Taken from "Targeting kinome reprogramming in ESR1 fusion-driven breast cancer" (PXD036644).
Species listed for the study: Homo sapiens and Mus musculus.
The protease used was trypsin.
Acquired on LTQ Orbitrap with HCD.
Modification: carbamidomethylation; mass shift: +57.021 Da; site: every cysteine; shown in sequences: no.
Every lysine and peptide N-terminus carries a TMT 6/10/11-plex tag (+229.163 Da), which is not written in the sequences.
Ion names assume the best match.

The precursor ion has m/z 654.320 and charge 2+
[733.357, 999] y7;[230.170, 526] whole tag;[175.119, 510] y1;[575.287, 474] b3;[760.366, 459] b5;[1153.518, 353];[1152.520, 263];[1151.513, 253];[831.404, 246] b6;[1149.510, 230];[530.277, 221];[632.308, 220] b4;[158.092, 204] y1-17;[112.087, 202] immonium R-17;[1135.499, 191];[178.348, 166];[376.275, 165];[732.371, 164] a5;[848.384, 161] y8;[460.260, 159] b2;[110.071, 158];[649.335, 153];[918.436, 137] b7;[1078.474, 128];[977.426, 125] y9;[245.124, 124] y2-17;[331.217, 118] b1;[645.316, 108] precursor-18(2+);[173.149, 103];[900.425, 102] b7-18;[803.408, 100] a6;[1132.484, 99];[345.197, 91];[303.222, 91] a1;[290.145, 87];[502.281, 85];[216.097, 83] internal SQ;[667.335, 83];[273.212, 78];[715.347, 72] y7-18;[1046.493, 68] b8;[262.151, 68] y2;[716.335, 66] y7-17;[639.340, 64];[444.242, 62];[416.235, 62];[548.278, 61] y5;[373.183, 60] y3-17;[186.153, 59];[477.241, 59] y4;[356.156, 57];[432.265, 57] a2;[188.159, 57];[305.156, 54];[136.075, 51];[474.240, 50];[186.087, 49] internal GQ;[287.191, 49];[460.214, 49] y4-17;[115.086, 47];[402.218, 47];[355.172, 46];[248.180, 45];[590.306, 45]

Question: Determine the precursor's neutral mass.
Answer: 1306.625 Da = 2 × (m/z − 1.00728).

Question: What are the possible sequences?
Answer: TEDGQASQSR
P(correct): 0.99
Other contenders: none found

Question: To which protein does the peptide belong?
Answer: Zinc finger and BTB domain-containing protein 24 (ZBTB24, O43167, Homo sapiens), residues 243 to 252.

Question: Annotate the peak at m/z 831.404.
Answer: That peak, m/z 831.404, is b6: the first 6 residues (TEDGQA), charge 1+.

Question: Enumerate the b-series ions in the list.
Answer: b1, b2, b3, b4, b5, b6, b7 and b8.

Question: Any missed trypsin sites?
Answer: None present.